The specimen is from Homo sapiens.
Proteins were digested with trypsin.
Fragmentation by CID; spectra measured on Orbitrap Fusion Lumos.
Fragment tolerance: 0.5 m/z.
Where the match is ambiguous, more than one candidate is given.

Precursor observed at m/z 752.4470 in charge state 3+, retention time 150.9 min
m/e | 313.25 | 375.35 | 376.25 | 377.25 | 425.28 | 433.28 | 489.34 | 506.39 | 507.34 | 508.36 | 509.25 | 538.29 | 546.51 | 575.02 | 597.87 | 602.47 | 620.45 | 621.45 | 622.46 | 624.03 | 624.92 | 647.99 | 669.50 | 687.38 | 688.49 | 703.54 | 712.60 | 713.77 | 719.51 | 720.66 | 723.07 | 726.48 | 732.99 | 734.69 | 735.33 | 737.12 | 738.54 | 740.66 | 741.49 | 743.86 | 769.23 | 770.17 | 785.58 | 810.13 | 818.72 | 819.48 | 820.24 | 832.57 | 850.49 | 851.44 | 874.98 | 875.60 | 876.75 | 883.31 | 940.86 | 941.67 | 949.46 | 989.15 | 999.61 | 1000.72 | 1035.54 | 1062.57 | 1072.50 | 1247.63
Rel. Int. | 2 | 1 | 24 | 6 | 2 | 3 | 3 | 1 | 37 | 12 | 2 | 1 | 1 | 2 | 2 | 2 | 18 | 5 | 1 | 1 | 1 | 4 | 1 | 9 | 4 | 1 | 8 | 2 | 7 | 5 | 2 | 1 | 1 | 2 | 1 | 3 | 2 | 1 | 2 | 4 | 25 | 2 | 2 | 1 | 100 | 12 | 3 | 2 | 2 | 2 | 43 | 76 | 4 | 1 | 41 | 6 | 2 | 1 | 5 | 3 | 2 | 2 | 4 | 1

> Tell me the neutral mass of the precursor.
Evaluating 3 × (m/z − 1.00728) gives 2254.319 Da.

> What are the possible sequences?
{"(+229.16)-VC(+57.02)VVPSQPVVELVLMK(+229.16)": 0.99}

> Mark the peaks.
376.25 -> y1, 507.34 -> y2, 620.45 -> y3, 719.51 -> y4, 832.57 -> y5, 687.38 -> b4, 999.61 -> b7, 647.99 -> b10²⁺, 712.60 -> b11²⁺, 769.23 -> b12²⁺, 818.72 -> b13²⁺, 874.98 -> b14²⁺, 940.86 -> b15²⁺, 602.47 -> y3-H2O, 377.25 -> y1 isotope, 508.36 -> y2 isotope, 621.45 -> y3 isotope, 688.49 -> b4 isotope, 1000.72 -> b7 isotope

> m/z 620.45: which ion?
m/z 620.45 is y3: the last 3 residues (LMK), charge 1+.